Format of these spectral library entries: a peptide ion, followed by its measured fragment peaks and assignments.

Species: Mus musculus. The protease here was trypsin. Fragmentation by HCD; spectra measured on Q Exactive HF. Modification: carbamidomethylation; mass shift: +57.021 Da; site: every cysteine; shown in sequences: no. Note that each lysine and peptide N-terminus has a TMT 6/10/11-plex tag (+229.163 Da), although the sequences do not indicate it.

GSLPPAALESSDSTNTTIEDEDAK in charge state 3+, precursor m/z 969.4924
{134.561, 8}
{135.340, 7}
{137.495, 8}
{138.055, 8}
{169.931, 7}
{175.119, 12}
{188.160, 11}
{195.099, 8}
{195.880, 8}
{203.066, 7} "int(SD)"
{213.172, 8}
{230.170, 98} "cleaved tag"
{243.134, 14} "int(LE)"
{244.092, 7}
{247.887, 7}
{248.181, 27}
{283.652, 8}
{286.206, 9}
{292.684, 11}
{301.420, 22}
{301.430, 61}
{337.186, 11} "y4-H2O++"
{350.969, 8}
{374.224, 33} "b2"
{376.276, 36} "y1"
{376.729, 8}
{410.786, 9}
{412.248, 12}
{446.860, 8}
{447.314, 50} "y2"
{450.274, 8} "int(PPAAL)"
{459.314, 33} "a3"
{470.224, 9}
{487.308, 100} "b3"
{531.277, 17}
{537.109, 9}
{562.340, 18} "y3"
{584.363, 10} "b4"
{639.681, 30}
{657.692, 49}
{691.383, 13} "y4"
{692.045, 8}
{724.456, 12} "a6"
{724.584, 15}
{735.672, 14}
{752.451, 50} "b6"
{753.681, 11}
{777.348, 11}
{778.898, 10}
{806.410, 10} "y5"
{823.487, 52} "b7"
{935.453, 31} "y6"
{936.570, 10} "b8"
{1048.537, 18} "y7"
{1149.588, 10} "y8"
{1328.092, 8}
{1346.655, 10} "y10-H2O"
{1354.705, 10} "b12"
{1586.052, 9}
{1618.233, 9}
{2155.363, 9}
{2302.117, 9}
{2574.583, 9}
{2785.685, 9}
Conf.: 99%

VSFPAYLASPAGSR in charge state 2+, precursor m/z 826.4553
{120.081, 4} "imm. F"
{136.076, 17} "imm. Y"
{141.102, 4} "int(PA-CO)"
{157.097, 3}
{158.092, 8} "y1-NH3"
{169.097, 15} "int(PA)"
{172.072, 7}
{173.149, 3}
{175.119, 19} "y1"
{175.156, 3}
{186.153, 3}
{188.160, 4}
{226.119, 3} "int(PAG)"
{230.170, 100} "cleaved tag"
{230.177, 11}
{243.109, 7}
{248.181, 16}
{277.155, 3} "int(YL)"
{295.140, 3}
{301.243, 28} "a1"
{301.427, 25}
{302.146, 7} "y3-NH3"
{313.150, 4} "int(SPAG)"
{323.909, 6}
{329.238, 30} "b1"
{332.160, 17} "int(SFP)"
{348.191, 2} "int(AYL)"
{373.183, 3} "y4-NH3"
{376.276, 9}
{385.187, 4}
{388.275, 8} "a2"
{398.260, 10} "b2-H2O"
{416.270, 38} "b2"
{427.230, 4}
{430.815, 7}
{445.244, 7} "int(PAYL)"
{470.236, 15} "y5-NH3"
{487.262, 11} "y5"
{490.819, 3}
{516.281, 7} "int(PAYLA)"
{530.741, 4}
{535.344, 16} "a3"
{545.328, 4} "b3-H2O"
{548.250, 3}
{563.338, 21} "b3"
{574.294, 3} "y6"
{574.731, 8}
{586.413, 8}
{590.744, 3}
{645.331, 3} "y7"
{726.239, 6}
{731.429, 18} "b5"
{758.416, 8} "y8"
{866.495, 4} "a6"
{894.492, 16} "b6"
{921.479, 4} "y9"
{1007.577, 3} "b7"
{1089.568, 25} "y11"
{1236.629, 4} "y12"
{1323.668, 10} "y13"
{1486.431, 3}
{1493.769, 11}
{1494.771, 14}
{1497.782, 10}
Conf.: 99%

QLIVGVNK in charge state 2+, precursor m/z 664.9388
{171.077, 1}
{173.150, 9}
{175.119, 1}
{175.156, 4}
{176.160, 7}
{186.153, 5}
{188.160, 9}
{199.181, 3} "int(LI-CO)"
{200.103, 3}
{214.047, 7}
{214.054, 5}
{227.175, 4} "int(LI)"
{229.166, 1}
{230.170, 100} "cleaved tag"
{230.176, 7}
{242.150, 1}
{246.939, 1}
{247.197, 6}
{248.181, 9}
{248.187, 1}
{263.906, 3}
{281.916, 1}
{301.420, 1}
{301.431, 3}
{313.187, 1}
{313.243, 2}
{323.909, 12}
{330.233, 25} "a1"
{330.270, 3}
{358.228, 65} "b1"
{376.275, 14} "y1"
{412.803, 2}
{413.813, 2}
{426.290, 1}
{428.820, 1}
{430.815, 46}
{443.318, 12} "a2"
{448.826, 6}
{454.287, 1} "b2-NH3"
{471.313, 58} "b2"
{473.292, 4} "y2-NH3"
{490.318, 22} "y2"
{509.801, 5}
{556.402, 9} "a3"
{583.413, 1}
{584.397, 40} "b3"
{586.771, 5}
{589.361, 1}
{589.386, 8} "y3"
{646.409, 33} "y4"
{655.471, 4} "a4"
{683.465, 11} "b4"
{740.487, 17} "b5"
{745.477, 24} "y5"
{811.558, 2} "a6"
{839.555, 6} "b6"
{858.560, 11} "y6"
{954.581, 1}
{971.649, 5} "y7"
{1170.745, 4}
{1171.743, 5}
{1173.748, 3}
{1174.745, 4}
Conf.: 90%
Close rivals: QILVGVNK - 10%